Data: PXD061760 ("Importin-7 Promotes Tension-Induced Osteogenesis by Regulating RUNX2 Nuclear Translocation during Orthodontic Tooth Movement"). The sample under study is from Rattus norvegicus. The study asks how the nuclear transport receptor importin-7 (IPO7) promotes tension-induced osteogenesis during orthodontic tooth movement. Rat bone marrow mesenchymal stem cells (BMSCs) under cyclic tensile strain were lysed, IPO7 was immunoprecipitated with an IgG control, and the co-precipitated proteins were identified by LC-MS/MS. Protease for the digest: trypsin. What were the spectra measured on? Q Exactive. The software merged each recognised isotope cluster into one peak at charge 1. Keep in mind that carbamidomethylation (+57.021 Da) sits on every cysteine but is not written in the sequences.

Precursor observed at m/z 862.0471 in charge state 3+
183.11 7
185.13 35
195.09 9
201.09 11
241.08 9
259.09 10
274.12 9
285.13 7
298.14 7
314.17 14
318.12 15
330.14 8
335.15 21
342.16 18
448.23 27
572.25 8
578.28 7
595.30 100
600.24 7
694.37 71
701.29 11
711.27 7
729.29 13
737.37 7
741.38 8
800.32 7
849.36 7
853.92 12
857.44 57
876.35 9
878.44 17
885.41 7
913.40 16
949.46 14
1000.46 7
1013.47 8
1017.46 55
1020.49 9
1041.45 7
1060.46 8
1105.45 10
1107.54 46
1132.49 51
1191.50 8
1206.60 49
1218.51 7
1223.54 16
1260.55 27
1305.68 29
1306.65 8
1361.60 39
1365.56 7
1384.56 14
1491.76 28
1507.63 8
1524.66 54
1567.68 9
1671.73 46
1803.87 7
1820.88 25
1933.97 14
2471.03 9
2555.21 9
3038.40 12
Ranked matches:
1) LAEEEFGHFYTQDCYVFLCR - 0.99
Modified residues: only the fixed ones
Elemental formula: C117H162N28O35S2
Monoisotopic mass: 2583.1199 Da
Precursor mass error: -0.2 ppm
Explained intensity: 64%
Cleavages seen: 15 of 19
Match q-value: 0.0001
Protein match: Protein flightless-1 homolog (Flii, Q5RKI5)
Measured neutral mass: 2583.119 Da
Ions assigned:
183.11 7 ?
185.13 35 b2
195.09 9 int GH
201.09 11 int AE
241.08 9 int EE-H2O
259.09 10 int EE
274.12 9 int LC
285.13 7 int HF
298.14 7 ?
314.17 14 b3
318.12 15 y2-NH3
330.14 8 ?
335.15 21 y2
342.16 18 int FGH
448.23 27 y3
572.25 8 b5
578.28 7 y4-NH3
595.30 100 y4
600.24 7 ?
694.37 71 y5
701.29 11 ?
711.27 7 ?
729.29 13 ?
737.37 7 ?
741.38 8 ?
800.32 7 ?
849.36 7 ?
853.92 12 ?
857.44 57 y6
876.35 9 ?
878.44 17 ?
885.41 7 a8
913.40 16 b8
949.46 14 ?
1000.46 7 ?
1013.47 8 ?
1017.46 55 y7
1020.49 9 ?
1041.45 7 ?
1060.46 8 ?
1105.45 10 ?
1107.54 46 ?
1132.49 51 y8
1191.50 8 y18-H2O^2
1206.60 49 ?
1218.51 7 ?
1223.54 16 b10
1260.55 27 y9
1305.68 29 ?
1306.65 8 ?
1361.60 39 y10
1365.56 7 ?
1384.56 14 ?
1491.76 28 ?
1507.63 8 y11-NH3
1524.66 54 y11
1567.68 9 b13
1671.73 46 y12
1803.87 7 ?
1820.88 25 ?
1933.97 14 ?
2471.03 9 y19
2555.21 9 ?
3038.40 12 ?